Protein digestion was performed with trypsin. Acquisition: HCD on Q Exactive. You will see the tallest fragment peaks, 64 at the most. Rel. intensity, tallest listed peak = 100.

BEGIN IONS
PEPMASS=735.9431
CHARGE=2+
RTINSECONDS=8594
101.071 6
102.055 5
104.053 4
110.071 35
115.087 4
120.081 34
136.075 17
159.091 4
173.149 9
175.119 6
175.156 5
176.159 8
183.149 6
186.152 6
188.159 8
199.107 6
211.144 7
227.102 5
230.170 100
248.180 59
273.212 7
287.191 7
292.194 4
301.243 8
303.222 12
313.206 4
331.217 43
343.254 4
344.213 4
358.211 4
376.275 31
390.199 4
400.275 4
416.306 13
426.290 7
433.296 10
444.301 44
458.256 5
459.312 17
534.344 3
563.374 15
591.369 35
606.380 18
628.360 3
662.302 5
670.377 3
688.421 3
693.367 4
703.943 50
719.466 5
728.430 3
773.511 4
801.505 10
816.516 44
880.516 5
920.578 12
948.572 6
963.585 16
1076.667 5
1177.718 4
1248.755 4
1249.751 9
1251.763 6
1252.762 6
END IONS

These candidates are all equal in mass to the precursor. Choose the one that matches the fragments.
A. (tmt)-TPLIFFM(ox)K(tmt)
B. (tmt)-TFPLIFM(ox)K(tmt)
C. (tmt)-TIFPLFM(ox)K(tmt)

C. In terms of matched b and y ions, the counts are 5 for A, 6 for B and 9 for C.

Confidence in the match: 0.99
Peaks accounted for: intact tag = 230.170 | prec-CH4SO²⁺ = 703.943 | b2 = 444.301 | y5-CH4SO = 816.516 | b1 = 331.217 | b3 = 591.369 | imm. F = 120.081 | y1 = 376.275 | y3-CH4SO = 606.380 | y2-CH4SO = 459.312 | y6-CH4SO = 963.585 | a3 = 563.374 | a2 = 416.306 | a1 = 303.222 | a6 = 920.578 | b5 = 801.505 | b2-H2O = 426.290 | b6 = 948.572 | y7-CH4SO = 1076.667 | y4-CH4SO = 719.466 | y5 = 880.516 | int IFP = 358.211 | a5 = 773.511 | imm. M = 104.053 | b4 = 688.421 | y3 = 670.377